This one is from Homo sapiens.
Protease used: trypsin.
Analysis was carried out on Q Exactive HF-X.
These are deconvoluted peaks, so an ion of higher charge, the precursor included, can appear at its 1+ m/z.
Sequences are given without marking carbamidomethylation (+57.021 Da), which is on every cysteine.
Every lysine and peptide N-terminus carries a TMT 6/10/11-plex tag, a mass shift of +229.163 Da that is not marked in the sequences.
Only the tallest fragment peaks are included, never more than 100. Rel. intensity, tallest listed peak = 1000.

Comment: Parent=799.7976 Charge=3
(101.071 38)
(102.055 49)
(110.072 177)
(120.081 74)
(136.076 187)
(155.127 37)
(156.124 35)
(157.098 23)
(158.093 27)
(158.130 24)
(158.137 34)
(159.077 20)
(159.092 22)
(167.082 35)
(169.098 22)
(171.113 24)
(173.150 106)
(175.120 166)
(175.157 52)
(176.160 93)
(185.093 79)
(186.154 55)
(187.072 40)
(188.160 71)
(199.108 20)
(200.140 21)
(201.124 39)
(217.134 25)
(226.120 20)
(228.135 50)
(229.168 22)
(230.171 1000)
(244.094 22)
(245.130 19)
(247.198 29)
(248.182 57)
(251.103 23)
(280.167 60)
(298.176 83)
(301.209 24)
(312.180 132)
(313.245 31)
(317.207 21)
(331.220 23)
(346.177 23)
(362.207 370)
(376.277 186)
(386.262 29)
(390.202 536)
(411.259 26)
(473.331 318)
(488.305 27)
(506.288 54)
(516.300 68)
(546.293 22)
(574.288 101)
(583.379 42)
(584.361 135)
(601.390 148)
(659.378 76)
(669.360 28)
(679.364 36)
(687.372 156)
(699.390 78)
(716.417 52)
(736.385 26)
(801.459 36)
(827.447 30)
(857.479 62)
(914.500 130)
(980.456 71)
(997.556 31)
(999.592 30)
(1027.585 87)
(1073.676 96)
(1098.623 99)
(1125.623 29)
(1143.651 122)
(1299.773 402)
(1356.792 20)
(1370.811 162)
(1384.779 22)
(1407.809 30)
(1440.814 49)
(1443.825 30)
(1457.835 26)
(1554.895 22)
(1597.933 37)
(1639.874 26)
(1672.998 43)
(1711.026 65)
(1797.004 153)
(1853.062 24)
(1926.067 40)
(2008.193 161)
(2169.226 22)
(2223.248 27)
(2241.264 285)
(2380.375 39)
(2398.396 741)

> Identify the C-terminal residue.
K, lysine.

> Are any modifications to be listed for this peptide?
No.

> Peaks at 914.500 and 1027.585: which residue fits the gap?
The difference is 113.085, which corresponds to leucine or isoleucine (L/I), residue mass 113.084.

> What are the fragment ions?
y1 (376.277), y2 (473.331), y3 (601.390), y4 (716.417), y5 (1073.676), y7 (1299.773), y8 (1370.811), y11 (1597.933), y12 (1711.026), y15 (2008.193), b1 (390.202), b3 (574.288), b4 (687.372), b6 (857.479), b7 (914.500), b8 (1027.585), b9 (1098.623), b13 (1797.004), y3-H2O (583.379), y3-NH3 (584.361), y4-NH3 (699.390), b4-H2O (669.360), a1 (362.207), a3 (546.293), a4 (659.378), a8 (999.592), int(LGG) (228.135), int(PSI-H2O) (280.167), int(PSI) (298.176), int(PSIL) (411.259), int(PEKDQ) (827.447), imm. Q (101.071), imm. E (102.055), tag ion (230.171)

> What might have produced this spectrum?
CPSILGGLAPEKDQPK
Est. probability: 99%

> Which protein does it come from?
CCR4-NOT transcription complex subunit 1 (CNOT1, A5YKK6), residues 624 to 639.

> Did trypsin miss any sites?
Missed cleavages: 1; C-terminal to K12.